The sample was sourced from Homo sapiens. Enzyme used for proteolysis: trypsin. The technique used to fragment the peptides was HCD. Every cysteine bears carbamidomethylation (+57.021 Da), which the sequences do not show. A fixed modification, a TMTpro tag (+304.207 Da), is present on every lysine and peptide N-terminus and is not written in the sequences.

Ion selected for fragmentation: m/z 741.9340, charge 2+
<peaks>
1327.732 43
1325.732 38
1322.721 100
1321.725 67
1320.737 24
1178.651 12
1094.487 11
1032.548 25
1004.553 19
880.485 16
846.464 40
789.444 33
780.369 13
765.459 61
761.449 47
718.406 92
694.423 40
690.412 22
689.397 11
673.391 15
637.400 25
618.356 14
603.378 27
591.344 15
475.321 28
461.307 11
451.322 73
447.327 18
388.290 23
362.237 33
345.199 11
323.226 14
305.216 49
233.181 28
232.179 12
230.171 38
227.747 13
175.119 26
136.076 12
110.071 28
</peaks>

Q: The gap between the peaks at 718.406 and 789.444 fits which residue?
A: The peaks are 71.038 apart, matching alanine (A) with residue mass 71.037.

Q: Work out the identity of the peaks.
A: 305.216 is intact tag; 362.237 is b1; 447.327 is a2; 451.322 is y1; 475.321 is b2; 603.378 is b3; 637.400 is y2; 690.412 is a4; 694.423 is y3; 718.406 is b4; 761.449 is a5; 765.459 is y4; 789.444 is b5; 846.464 is b6; 880.485 is y5; 1004.553 is a7; 1032.548 is b7

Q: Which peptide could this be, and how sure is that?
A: GLQDAGWK
Confidence: confident, 99%
Not ruled out: none found